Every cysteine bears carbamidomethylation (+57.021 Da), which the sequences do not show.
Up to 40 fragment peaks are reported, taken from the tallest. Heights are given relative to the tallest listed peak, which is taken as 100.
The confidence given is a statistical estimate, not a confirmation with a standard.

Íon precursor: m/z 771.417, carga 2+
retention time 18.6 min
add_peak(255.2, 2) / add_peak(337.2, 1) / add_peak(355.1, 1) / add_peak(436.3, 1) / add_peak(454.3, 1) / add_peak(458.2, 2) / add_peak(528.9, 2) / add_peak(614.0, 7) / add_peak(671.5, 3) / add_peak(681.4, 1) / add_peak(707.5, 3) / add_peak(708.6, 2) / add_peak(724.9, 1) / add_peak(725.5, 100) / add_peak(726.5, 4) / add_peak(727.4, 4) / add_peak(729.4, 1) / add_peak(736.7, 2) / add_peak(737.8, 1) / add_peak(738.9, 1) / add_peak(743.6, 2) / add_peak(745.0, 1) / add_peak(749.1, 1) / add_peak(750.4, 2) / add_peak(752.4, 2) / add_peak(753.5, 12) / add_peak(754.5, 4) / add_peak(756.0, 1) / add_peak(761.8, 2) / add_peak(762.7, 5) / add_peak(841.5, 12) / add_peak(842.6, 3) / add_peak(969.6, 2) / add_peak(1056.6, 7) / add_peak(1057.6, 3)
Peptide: SLDGISQPAQELKR [90%]
Formula: C65H112N20O23
Matched intensity: 23%
Bonds covered: 4 of 13
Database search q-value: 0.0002
From protein: Collagen alpha-3(VI) chain (COL6A3, A0A5F5PTP6)
Location: 667-680
Species: Equus caballus
Residues whose order the peaks leave open: S1-L2, G4-I5, S6-Q7, P8-R14
Identified fragments:
m/z 841.5: y7
m/z 1056.6: y9
m/z 528.9: y9^2+
m/z 614.0: y11^2+
m/z 671.5: y12^2+
m/z 727.4: y6-NH3
m/z 762.7: precursor-H2O^2+
m/z 842.6: y7 iso1
m/z 1057.6: y9 iso1

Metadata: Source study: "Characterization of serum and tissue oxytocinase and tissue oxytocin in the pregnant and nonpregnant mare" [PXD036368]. Species: Equus caballus. The study characterizes oxytocinase (LNPEP) and oxytocin (OXT) in mares across reproductive states and tissues. For LC-MS/MS, SDS-PAGE gel bands at the expected molecular weights of LNPEP (about 115-150 kDa) and OXT (about 10-17 kDa) were excised from equine tissue extracts to confirm protein identity. The sample was digested using trypsin. Data were collected on Orbitrap Fusion. Fragment tolerance: 0.5 m/z.